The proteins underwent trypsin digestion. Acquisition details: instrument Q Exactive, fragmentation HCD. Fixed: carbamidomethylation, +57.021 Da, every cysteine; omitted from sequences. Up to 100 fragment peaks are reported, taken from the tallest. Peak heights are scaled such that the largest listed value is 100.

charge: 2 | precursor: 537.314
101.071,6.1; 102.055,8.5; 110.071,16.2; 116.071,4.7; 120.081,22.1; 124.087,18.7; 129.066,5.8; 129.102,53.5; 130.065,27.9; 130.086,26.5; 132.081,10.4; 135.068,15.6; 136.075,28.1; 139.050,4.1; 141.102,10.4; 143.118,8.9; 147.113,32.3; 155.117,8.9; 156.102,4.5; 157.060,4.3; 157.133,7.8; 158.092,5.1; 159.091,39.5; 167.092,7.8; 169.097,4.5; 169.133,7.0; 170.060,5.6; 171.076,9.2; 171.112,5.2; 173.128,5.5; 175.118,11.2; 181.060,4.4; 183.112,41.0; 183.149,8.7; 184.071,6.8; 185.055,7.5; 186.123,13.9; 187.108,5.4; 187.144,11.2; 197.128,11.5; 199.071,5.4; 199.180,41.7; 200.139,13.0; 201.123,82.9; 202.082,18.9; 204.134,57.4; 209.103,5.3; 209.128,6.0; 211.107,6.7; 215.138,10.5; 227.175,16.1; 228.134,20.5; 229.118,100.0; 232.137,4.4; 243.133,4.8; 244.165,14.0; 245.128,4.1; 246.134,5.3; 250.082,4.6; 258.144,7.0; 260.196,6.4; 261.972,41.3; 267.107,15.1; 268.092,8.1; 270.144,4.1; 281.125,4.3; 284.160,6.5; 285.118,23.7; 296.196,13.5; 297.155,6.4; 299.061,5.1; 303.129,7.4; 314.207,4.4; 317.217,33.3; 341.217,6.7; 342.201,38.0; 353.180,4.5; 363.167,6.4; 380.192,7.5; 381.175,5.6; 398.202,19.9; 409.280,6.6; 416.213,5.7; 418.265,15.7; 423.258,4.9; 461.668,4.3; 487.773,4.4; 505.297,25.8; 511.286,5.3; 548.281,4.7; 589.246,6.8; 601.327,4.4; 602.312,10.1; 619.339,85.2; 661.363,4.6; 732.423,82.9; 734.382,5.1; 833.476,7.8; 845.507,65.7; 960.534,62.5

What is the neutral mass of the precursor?
First m/z − 1.00728, then × 2: 1072.613 Da.

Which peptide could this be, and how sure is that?
IDIINSTLGK
Est. probability: 99%

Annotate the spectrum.
147.113: y1+
204.134: y2+
317.217: y3+
418.265: y4+
505.297: y5+
619.339: y6+
732.423: y7+
845.507: y8+
423.258: y8++
960.534: y9+
229.118: b2+
342.201: b3+
129.102: y1-H2O+
130.086: y1-NH3+
186.123: y2-H2O+
187.108: y2-NH3+
601.327: y6-H2O+
602.312: y6-NH3+
211.107: b2-H2O+
201.123: a2+
314.207: a3+
143.118: int LG-CO
171.112: int LG
184.071: int NS-H2O
187.144: int TL-CO
197.128: int TL-H2O
199.180: int II-CO
200.139: int IN-CO
202.082: int NS
215.138: int TL
227.175: int II
228.134: int IN
285.118: int NST-H2O
303.129: int NST
341.217: int IIN
416.213: int INST